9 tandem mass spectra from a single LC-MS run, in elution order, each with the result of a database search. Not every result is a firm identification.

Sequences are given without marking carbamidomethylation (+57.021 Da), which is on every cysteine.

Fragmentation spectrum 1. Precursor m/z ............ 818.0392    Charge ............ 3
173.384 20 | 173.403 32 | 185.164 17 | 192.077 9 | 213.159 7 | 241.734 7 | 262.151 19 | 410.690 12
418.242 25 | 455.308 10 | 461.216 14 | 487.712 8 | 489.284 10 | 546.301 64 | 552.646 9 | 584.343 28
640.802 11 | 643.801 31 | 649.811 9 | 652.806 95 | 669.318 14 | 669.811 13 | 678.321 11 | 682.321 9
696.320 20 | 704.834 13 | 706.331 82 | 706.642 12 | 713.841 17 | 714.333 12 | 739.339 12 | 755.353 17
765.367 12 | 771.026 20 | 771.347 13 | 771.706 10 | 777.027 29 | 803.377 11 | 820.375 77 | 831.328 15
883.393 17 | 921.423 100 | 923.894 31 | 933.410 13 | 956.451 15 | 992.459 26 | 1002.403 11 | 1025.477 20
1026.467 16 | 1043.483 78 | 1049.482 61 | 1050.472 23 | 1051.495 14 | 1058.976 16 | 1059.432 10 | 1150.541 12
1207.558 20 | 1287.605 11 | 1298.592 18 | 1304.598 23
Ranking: not identified

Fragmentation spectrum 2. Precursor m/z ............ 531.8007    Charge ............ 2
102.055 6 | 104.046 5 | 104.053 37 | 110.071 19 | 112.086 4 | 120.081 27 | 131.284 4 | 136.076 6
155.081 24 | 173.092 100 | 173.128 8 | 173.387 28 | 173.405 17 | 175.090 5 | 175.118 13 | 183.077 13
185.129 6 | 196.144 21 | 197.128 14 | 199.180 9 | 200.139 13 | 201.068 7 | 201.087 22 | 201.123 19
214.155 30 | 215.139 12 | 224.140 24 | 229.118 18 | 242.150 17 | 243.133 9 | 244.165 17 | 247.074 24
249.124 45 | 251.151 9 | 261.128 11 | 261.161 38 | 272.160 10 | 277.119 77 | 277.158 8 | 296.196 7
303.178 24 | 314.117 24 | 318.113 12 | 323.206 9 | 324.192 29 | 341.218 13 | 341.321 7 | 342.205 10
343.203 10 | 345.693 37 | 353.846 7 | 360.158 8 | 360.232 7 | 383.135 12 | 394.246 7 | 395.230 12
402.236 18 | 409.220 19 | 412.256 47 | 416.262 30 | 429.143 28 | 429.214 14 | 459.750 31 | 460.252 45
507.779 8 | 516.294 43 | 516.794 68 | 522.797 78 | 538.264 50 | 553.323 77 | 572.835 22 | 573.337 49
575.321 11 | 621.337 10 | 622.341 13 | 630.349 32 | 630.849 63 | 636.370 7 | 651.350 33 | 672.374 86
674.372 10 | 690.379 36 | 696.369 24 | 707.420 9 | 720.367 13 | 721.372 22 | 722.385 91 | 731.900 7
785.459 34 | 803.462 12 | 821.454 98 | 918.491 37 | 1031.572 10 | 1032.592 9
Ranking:
1. QLVAIEFSR (good, 95%)
PTMs: none | Bond coverage: 6 of 8 | Protein match: Uncharacterized protein (FEAC_12870, A0A0D8FXG1) | Protein positions: 46-54
Fragment ions: immonium E at 102.06; immonium R-NH3 at 112.09; immonium F at 120.08; y1+ at 175.12; a2+ at 214.16; b2-H2O+ at 224.14; b2+ at 242.15; b3-H2O+ at 323.21; b3-NH3+ at 324.19; b3+ at 341.22; b4-H2O+ at 394.25; b4-NH3+ at 395.23; y3+ at 409.22; b4+ at 412.26; precursor-H2O++ at 522.80; y4+ at 538.26; b6-H2O+ at 636.37; y5+ at 651.35; y6+ at 722.39; y7+ at 821.45
Probable second peptide in the scan: EAMDLIDLHHLAGR, charge 3, m/z 530.94; its peaks: b2+ at 201.09; y3+ at 303.18; y4+ at 416.26; y5+ at 553.32; y6+ at 690.38; y7+ at 803.46; y8+ at 918.49; y9+ at 1031.57

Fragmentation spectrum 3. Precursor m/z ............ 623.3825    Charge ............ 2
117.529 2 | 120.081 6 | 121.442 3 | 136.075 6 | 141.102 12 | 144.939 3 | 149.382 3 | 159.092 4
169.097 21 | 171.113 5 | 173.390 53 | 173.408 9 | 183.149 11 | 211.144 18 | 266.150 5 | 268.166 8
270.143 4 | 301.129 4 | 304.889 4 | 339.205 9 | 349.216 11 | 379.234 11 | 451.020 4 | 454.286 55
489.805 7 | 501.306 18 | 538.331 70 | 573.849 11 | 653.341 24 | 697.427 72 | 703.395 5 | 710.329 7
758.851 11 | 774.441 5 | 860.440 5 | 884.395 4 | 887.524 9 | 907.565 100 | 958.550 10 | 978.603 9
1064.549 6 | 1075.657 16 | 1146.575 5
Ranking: no peptide assigned

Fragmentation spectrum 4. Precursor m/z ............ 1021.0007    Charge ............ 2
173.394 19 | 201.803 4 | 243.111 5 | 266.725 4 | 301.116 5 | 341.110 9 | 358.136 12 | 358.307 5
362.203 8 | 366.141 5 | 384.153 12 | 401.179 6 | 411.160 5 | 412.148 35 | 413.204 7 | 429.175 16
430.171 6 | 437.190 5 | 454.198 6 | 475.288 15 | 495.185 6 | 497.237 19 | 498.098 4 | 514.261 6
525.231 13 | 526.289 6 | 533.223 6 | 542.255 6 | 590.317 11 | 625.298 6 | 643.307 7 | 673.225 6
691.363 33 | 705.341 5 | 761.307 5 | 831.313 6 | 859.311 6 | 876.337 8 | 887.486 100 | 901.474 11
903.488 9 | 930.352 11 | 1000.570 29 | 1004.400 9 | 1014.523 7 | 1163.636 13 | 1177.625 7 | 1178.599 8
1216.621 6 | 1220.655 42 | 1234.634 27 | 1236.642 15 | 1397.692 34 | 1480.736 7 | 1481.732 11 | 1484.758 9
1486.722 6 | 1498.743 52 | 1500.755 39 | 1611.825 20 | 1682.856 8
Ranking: none found

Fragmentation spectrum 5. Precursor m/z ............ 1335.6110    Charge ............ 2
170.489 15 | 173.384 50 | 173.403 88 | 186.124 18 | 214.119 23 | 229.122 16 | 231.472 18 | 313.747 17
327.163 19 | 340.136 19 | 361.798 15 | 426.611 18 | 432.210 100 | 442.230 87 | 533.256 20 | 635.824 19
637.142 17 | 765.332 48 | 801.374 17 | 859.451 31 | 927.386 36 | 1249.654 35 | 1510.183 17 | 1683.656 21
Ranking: no reliable match

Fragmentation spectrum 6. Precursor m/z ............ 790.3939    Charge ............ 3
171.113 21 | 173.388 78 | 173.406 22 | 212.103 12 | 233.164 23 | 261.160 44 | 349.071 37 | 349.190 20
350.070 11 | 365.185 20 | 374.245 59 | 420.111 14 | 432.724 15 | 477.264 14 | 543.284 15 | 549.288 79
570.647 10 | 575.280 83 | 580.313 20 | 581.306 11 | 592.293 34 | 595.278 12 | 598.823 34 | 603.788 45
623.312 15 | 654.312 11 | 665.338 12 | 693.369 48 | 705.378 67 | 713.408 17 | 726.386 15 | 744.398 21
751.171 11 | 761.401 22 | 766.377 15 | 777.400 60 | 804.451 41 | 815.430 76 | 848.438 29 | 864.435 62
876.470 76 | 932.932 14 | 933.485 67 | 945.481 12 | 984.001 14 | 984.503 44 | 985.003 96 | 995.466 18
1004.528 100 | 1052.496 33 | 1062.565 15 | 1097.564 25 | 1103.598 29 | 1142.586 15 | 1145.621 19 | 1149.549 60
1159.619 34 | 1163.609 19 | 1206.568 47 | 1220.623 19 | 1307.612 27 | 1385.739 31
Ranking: unknown

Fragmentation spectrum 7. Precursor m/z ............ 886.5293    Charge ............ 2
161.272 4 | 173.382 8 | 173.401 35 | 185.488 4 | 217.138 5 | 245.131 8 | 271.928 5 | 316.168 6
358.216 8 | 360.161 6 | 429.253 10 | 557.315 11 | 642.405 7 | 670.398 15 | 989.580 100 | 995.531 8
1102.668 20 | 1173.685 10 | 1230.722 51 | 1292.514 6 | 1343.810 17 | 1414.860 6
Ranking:
1. IMLALGAIPAASVIYLR (good, 90%)
PTMs: none | Bond coverage: 6 of 16 | Protein match: Putative niacin/nicotinamide transporter NaiP (naiP2, A0A0D8FTH3) | Protein positions: 186-202
Fragment ions: a2+ at 217.14; b2+ at 245.13; internal-MLA at 316.17; b3+ at 358.22; b4+ at 429.25; a7+ at 642.41; b7+ at 670.40; y9+ at 989.58; y10+ at 1102.67; y12+ at 1230.72; y13+ at 1343.81; y14+ at 1414.86

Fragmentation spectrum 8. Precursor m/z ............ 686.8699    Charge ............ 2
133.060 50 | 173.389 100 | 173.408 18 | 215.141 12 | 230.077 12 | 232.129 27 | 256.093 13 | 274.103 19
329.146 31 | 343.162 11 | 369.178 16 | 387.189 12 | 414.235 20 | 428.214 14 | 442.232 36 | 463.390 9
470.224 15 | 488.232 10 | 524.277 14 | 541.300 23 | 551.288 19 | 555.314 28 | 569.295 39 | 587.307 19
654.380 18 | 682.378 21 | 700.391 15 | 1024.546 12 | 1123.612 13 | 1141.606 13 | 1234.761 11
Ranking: unknown

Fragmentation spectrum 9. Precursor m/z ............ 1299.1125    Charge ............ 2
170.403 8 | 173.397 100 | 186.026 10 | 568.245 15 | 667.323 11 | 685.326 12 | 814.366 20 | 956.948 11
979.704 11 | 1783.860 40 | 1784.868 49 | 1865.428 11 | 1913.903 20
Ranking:
1. EPVMEVEPGTILEVFTEDCFAGK (tentative, 60%)
2. anything else (tentative, 40%)
Fragment ions: b5-H2O+ at 568.25; b6-H2O+ at 667.32; b6+ at 685.33; b7+ at 814.37; y17++ at 956.95; y16+ at 1783.86; y16+ M+1 at 1784.87

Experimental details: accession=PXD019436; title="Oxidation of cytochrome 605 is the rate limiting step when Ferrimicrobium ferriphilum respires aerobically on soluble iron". The sample under study is from Ferrimicrobium acidiphilum DSM 19497. The sample was digested using trypsin. Instrument: Orbitrap Fusion, HCD.